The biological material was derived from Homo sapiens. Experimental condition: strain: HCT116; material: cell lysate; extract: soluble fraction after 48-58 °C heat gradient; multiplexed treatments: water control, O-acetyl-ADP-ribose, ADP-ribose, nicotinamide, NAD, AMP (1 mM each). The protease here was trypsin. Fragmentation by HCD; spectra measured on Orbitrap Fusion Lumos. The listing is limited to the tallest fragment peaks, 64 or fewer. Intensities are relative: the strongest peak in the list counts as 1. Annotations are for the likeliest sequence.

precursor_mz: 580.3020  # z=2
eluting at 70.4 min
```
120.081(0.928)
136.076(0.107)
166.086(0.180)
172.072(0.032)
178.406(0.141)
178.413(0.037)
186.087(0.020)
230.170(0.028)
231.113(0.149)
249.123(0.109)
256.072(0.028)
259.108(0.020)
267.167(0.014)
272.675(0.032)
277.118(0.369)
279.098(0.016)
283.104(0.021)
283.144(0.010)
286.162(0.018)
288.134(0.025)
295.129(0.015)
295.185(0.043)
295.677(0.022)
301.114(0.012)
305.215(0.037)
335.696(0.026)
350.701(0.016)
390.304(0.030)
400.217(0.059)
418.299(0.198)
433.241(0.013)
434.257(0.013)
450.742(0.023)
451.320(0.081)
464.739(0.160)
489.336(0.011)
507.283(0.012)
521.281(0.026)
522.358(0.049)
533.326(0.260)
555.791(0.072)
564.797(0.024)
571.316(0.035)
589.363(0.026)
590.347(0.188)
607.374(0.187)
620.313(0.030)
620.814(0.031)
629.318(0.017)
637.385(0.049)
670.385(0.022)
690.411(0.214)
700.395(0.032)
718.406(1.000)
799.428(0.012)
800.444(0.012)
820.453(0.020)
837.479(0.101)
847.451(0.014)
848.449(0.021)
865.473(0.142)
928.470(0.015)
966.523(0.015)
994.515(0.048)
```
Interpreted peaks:
y1 +F	166.086
y2 +E	295.129
b1 +[+304.2071]-L	418.299
b2 +D	533.326
b3 +G	590.347
b4 +Q	718.406
b5 +F	865.473
b6 +E	994.515
y2-H2O	277.118
b4-H2O	700.395
b5-NH3	848.449
a1	390.304
a4	690.411
a5	837.479
a6	966.523
int(GQ)	186.087
int(DGQ)	301.114
immonium F	120.081
tag ion	305.215
Proposed peptides:
* [+304.2071]-LDGQFEF (0.99)
PTMs: a TMTpro tag on the N-terminus
Molecular formula: C48[13C]7H79N9[15N]2O16
Calculated mass: 1158.5882 Da
Mass error: +1.1 ppm
Share of listed intensity explained: 67%
Bonds covered: 6 of 6
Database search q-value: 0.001
Source protein: Gasdermin-E (GSDME, O60443)
Taxon: Homo sapiens
Precursor neutral mass: 1158.589 Da
Stretches of unproven order: none